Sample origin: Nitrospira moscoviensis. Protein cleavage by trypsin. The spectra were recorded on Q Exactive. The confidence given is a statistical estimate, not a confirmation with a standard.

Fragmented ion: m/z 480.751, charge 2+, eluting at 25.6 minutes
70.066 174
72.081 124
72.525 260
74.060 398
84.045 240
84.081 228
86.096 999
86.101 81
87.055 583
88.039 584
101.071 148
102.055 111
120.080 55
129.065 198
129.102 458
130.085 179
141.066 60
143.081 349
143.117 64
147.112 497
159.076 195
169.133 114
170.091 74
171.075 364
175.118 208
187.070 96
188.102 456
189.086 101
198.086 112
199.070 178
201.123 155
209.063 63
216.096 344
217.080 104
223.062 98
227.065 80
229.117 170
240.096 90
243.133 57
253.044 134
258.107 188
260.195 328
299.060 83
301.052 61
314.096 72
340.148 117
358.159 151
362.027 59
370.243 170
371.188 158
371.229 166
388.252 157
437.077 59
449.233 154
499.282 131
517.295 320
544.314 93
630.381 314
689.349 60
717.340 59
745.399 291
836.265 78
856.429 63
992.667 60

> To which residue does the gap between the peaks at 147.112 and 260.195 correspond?
The spacing comes out at 113.083. That corresponds to leucine or isoleucine (L/I), residue mass 113.084.

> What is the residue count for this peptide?
It has 8 residues.

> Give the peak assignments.
y1 147.112, y2 260.195, y3 388.252, y4 517.295, y5 630.381, y6 745.399, b2 216.096, y1-H2O 129.102, y1-NH3 130.085, y3-H2O 370.243, y3-NH3 371.229, y4-H2O 499.282, b2-H2O 198.086, b2-NH3 199.070, b3-NH3 314.096, a1 87.055, a2 188.102, int(TD-CO) 189.086, int(DL-CO) 201.123, int(TD) 217.080, int(DL) 229.117, int(EQ-H2O) 240.096, int(LE) 243.133, int(EQ) 258.107, int(DLE-H2O) 340.148, int(DLE) 358.159, int(LEQ) 371.188, immonium T 74.060, immonium E-H2O 84.045, immonium K-NH3 84.081, immonium L/I 86.096, immonium D 88.039, immonium Q 101.071, immonium E 102.055

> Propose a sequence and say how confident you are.
NTDLEQLK
Posterior probability: 0.99

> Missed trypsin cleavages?
Zero.

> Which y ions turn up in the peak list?
y1, y2, y3, y4, y5 and y6.

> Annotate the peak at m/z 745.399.
The m/z 745.399 peak is y6, meaning the last 6 residues (DLEQLK), charge 1+.